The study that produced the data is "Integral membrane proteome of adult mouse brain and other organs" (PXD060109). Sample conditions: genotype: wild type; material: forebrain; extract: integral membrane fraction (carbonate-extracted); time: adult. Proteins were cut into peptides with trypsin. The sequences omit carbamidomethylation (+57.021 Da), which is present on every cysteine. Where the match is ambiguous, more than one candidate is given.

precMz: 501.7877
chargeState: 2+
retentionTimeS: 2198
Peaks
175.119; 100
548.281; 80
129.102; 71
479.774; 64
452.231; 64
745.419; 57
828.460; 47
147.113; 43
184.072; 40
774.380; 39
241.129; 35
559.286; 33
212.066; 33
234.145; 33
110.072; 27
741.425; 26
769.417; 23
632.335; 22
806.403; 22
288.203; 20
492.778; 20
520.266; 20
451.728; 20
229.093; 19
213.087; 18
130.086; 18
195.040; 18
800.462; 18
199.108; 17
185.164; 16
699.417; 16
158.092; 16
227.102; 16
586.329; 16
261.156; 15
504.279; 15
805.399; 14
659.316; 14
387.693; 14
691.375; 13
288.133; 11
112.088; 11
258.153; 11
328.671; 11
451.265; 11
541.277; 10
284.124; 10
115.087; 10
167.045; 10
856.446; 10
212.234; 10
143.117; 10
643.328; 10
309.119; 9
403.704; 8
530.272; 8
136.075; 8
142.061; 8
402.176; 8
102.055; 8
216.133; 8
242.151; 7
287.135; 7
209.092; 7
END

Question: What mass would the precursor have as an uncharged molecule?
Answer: 1001.561 Da, where the mass equals 2 times (m/z − 1.00728).

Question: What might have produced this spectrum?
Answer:
#1 TRLQSLER, 99%

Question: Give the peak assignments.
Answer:
y1: 175.119
y6: 745.419
b7: 828.460
b2-NH3: 241.129
y5: 632.335
p-H2O^2: 492.778
a7: 800.462
b6: 699.417
y1-NH3: 158.092
b5: 586.329
y4: 504.279
imm R-NH3: 112.088
b2: 258.153
y7^2: 451.265
imm E: 102.055
y2-NH3: 287.135